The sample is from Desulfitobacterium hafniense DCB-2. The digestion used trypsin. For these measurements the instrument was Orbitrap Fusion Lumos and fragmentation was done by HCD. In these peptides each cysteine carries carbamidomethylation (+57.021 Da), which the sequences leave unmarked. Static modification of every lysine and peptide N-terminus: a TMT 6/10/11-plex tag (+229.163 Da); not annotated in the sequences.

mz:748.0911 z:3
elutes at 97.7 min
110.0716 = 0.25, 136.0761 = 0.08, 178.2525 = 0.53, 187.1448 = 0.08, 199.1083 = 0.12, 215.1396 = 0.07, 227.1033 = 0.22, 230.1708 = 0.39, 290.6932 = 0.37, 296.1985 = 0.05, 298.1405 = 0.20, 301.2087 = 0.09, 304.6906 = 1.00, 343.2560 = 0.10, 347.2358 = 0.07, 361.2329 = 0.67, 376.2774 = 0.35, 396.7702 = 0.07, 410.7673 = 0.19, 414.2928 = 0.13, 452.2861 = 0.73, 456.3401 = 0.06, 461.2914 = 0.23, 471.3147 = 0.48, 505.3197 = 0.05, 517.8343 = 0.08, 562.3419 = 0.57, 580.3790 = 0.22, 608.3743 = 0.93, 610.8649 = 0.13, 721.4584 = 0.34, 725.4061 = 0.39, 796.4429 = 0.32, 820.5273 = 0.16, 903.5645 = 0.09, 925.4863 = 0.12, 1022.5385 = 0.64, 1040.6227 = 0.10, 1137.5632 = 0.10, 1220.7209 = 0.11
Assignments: imm(H) = 110.0716 | imm(Y) = 136.0761 | int. TL-CO = 187.1448 | int. PE-CO = 199.1083 | int. TL = 215.1396 | int. PE = 227.1033 | tag ion = 230.1708 | int. PEA = 298.1405 | b1 = 301.2087 | b4^2+ = 304.6906 | b5^2+ = 361.2329 | y1 = 376.2774 | b6^2+ = 410.7673 | b2 = 414.2928 | b7-H2O^2+ = 452.2861 | b7^2+ = 461.2914 | b3 = 471.3147 | y2 = 505.3197 | b8^2+ = 517.8343 | y3 = 562.3419 | a4 = 580.3790 | b4 = 608.3743 | b10^2+ = 610.8649 | b5 = 721.4584 | y4 = 725.4061 | y5 = 796.4429 | b6 = 820.5273 | b7-H2O = 903.5645 | y6 = 925.4863 | y7 = 1022.5385 | y8 = 1137.5632 | b10 = 1220.7209
Rank 1: ALGHLVTLADPEAYGEK
Chance of being right: 0.99
Competing matches: none
Modifications: only the fixed ones
Matched intensity: 88%
Bonds covered: 16 of 16
Source protein: DNA topoisomerase 3 (topB, B8FZ29)
Location: 41-57
Peptide ends: one end was not made by the enzyme